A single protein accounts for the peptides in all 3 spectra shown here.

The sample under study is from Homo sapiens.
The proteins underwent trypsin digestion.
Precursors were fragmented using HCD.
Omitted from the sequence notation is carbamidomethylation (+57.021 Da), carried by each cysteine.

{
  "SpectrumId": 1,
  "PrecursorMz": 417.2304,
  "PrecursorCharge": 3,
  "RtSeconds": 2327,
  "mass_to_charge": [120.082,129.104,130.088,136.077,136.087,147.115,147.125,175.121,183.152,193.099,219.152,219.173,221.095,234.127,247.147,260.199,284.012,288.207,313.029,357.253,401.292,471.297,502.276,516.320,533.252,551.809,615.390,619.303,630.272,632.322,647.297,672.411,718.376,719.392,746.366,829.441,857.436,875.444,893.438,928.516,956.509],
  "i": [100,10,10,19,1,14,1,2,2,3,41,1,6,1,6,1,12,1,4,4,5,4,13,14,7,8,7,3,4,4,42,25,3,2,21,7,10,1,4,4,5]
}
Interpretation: FVNFRDNPLK
Certainty: 99%
Annotated peaks: 147.115: y(1) | 260.199: y(2) | 357.253: y(3) | 471.297: y(4) | 502.276: y(8)^2 | 551.809: y(9)^2 | 247.147: b(2) | 893.438: b(7) | 129.104: y(1)-18 | 130.088: y(1)-17 | 219.152: a(2) | 533.252: internal NFRD | 120.082: imm F

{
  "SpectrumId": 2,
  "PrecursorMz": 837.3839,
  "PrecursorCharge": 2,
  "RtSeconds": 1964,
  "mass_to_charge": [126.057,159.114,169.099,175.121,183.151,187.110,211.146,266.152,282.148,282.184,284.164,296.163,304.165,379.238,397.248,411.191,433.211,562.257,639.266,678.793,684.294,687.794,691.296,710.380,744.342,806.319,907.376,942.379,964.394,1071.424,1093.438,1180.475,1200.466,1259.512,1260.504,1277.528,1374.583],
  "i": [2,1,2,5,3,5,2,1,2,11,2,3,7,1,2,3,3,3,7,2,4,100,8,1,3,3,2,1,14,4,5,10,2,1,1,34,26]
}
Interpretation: VSLPPSEGTDEEEER
Certainty: 99%
Annotated peaks: 175.121: y(1) | 304.165: y(2) | 433.211: y(3) | 562.257: y(4) | 691.296: y(5) | 806.319: y(6) | 907.376: y(7) | 964.394: y(8) | 1093.438: y(9) | 1180.475: y(10) | 1277.528: y(11) | 639.266: y(11)^2 | 1374.583: y(12) | 687.794: y(12)^2 | 744.342: y(13)^2 | 187.110: b(2) | 397.248: b(4) | 710.380: b(7) | 1259.512: y(11)-18 | 1260.504: y(11)-17 | 678.793: y(12)-18^2 | 169.099: b(2)-18 | 282.184: b(3)-18 | 379.238: b(4)-18 | 159.114: a(2) | 183.151: internal LP-28 | 211.146: internal LP | 282.148: internal PPS | 411.191: internal PPSE

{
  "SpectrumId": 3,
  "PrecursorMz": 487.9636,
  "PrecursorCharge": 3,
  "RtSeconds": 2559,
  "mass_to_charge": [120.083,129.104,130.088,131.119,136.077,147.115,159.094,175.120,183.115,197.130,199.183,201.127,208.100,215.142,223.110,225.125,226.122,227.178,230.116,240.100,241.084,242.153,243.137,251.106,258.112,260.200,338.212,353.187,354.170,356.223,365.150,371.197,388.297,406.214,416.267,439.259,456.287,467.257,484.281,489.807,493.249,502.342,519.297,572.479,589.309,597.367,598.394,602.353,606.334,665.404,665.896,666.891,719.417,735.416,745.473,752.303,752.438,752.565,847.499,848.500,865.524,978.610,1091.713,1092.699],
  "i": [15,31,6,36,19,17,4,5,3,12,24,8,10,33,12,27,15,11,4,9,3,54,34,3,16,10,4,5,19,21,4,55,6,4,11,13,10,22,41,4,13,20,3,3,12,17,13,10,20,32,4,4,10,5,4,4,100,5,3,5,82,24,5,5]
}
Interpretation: LQELILSYNKIK
Certainty: 99%
Annotated peaks: 147.115: y(1) | 260.200: y(2) | 388.297: y(3) | 502.342: y(4) | 665.404: y(5) | 752.438: y(6) | 865.524: y(7) | 978.610: y(8) | 489.807: y(8)^2 | 242.153: b(2) | 371.197: b(3) | 484.281: b(4) | 597.367: b(5) | 129.104: y(1)-18 | 130.088: y(1)-17 | 735.416: y(6)-17 | 848.500: y(7)-17 | 665.896: y(11)-18^2 | 225.125: b(2)-17 | 353.187: b(3)-18 | 354.170: b(3)-17 | 467.257: b(4)-17 | 456.287: a(4) | 183.115: internal LS-18 | 199.183: internal LI-28 | 201.127: internal LS | 215.142: internal EL-28 | 223.110: internal SY-28 | 227.178: internal LI | 230.116: internal QE-28 | 240.100: internal QE-18 | 243.137: internal EL | 251.106: internal SY | 258.112: internal QE | 338.212: internal ELI-18 | 356.223: internal ELI | 365.150: internal SYN | 406.214: internal YNK | 493.249: internal SYNK | 519.297: internal YNKI | 136.077: imm Y

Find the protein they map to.
Leucine-rich repeat-containing protein 39 (LRRC39, Q96DD0).

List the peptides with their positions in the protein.
LQELILSYNKIK (131-142), FVNFRDNPLK (272-281), VSLPPSEGTDEEEER (284-298).

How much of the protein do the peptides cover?
Covered residues: 37/335 (11%).